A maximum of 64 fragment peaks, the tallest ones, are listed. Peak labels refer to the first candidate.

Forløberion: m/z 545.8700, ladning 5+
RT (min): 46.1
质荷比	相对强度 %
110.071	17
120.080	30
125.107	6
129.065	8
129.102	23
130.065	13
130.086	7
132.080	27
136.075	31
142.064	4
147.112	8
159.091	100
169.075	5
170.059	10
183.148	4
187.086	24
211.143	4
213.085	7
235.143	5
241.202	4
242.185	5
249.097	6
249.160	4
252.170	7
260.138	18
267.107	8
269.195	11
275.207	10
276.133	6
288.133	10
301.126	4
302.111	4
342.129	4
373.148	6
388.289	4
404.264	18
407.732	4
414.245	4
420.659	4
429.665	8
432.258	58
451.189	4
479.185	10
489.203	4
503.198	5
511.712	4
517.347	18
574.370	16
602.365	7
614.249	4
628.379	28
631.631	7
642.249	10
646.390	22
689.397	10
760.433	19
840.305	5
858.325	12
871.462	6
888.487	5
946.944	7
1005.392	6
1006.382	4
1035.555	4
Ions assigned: 147.112 = y(1) +K, 275.207 = y(2) +K, 388.289 = y(3) +L, 574.370 = y(4) +W, 689.397 = y(5) +D, 760.433 = y(6) +A, 888.487 = y(7) +Q, 1035.555 = y(8) +F, 946.944 = y(15)^2, 631.631 = y(15)^3, 129.102 = y(1)-H2O, 130.086 = y(1)-NH3, 871.462 = y(7)-NH3, 252.170 = b(2)-H2O, 242.185 = a(2), 342.129 = internal-PDE, 373.148 = internal-ADW, 479.185 = internal-PDEH, 642.249 = internal-PDEHY, 110.071 = imm H, 120.080 = imm F, 136.075 = imm Y, 159.091 = imm W
Ranking:
  [Acetyl]-KVYITWPDEHYSEFQADWLKK | fairly confident
Molecular formula: C130H181N29O36 | Calculated monoisotopic mass: 2724.3224 Da | Precursor error: -3.2 ppm | Matched intensity: 46% | Backbone bonds with an ion: 9 of 20 | Organism: Homo sapiens | Precursor neutral mass: 2724.314 Da

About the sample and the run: The biological material was derived from Homo sapiens. Proteins were cut into peptides with trypsin. The fragments were produced by HCD.